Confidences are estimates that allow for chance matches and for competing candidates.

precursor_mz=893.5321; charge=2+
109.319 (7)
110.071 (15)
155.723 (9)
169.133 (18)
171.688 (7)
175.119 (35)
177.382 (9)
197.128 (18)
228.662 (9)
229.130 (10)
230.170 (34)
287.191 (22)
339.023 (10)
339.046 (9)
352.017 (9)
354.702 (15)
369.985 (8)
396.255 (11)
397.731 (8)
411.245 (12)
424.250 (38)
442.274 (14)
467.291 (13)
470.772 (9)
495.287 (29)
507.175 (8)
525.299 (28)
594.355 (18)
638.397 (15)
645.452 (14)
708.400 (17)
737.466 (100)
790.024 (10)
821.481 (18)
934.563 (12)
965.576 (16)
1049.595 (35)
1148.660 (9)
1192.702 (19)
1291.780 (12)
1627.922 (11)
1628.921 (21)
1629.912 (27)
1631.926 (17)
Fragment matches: 175.119 [y1], 442.274 [y4], 638.397 [y6], 737.466 [y7], 965.576 [y9], 1192.702 [y11], 1291.780 [y12], 287.191 [b1], 424.250 [b2], 495.287 [b3], 594.355 [b4], 708.400 [b5], 821.481 [b6], 934.563 [b7], 1049.595 [b8], 525.299 [b8++], 1148.660 [b9], 229.130 [y2-NH3], 396.255 [a2], 467.291 [a3], 169.133 [int. VP-CO], 197.128 [int. VP], 110.071 [imm. H], 230.170 [cleaved tag]
Top hit: [TMT6plex]-GHAVNLLDVPVPVAR 0.99
Elemental formula: C78[13C]4H137N22[15N]O21; Error: +1.8 ppm; Bonds covered: 11 of 14; Source protein: Dynamin-1-like protein (DNM1L, A0A5F9D7H7); Residues: 818-832; Organism: Oryctolagus cuniculus; Residues whose order the peaks leave open: P10-V11, P12-A14

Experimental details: Species of origin: Oryctolagus cuniculus. The study tests whether microflow LC-MS/MS can replace nanoflow LC-MS/MS for deep TMT-based proteomics, applied to rabbit left ventricular myocardium from severe daunorubicin-induced cardiomyopathy. Three daunorubicin-treated and three saline control rabbits were TMT-labelled, pooled, and analysed after 1D or 2D (high-pH fractionation) separation. The digestion used trypsin. How were the spectra acquired? On Q Exactive, using HCD.